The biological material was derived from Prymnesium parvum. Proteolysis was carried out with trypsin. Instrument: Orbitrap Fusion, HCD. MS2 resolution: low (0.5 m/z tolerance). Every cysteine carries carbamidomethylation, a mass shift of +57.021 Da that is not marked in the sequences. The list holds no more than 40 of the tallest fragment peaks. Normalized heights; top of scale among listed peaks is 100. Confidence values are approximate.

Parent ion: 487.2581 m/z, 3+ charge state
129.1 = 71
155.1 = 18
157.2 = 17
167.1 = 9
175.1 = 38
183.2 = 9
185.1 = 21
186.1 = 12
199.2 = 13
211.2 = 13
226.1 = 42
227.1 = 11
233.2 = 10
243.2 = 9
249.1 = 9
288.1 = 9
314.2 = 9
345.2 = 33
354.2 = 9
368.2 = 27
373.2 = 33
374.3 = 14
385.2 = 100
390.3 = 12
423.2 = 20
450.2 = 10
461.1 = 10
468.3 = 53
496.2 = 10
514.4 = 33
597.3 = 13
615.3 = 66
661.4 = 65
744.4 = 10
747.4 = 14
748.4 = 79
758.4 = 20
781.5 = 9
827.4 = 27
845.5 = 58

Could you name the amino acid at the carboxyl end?
Arginine (R).

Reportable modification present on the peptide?
No, nothing to report.

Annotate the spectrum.
175.1: y1; 288.1: y2; 385.2: y3; 514.4: y4; 661.4: y5; 748.4: y6; 845.5: y7; 423.2: y7²⁺; 243.2: b3; 199.2: b5²⁺; 468.3: b6; 615.3: b7; 157.2: y1-H2O; 368.2: y3-NH3; 827.4: y7-H2O; 226.1: b3-NH3; 450.2: b6-H2O; 597.3: b7-H2O; 781.5: b9-H2O

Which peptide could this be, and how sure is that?
GGKPGAFPSFEPIR 99%

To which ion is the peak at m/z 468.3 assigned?
m/z 468.3 is identified as b6, representing the first 6 residues (GGKPGA), charge 1+.

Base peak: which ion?
It is y3 at m/z 385.2: the last 3 residues (PIR), charge 1+.

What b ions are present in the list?
b3, b5, b6 and b7.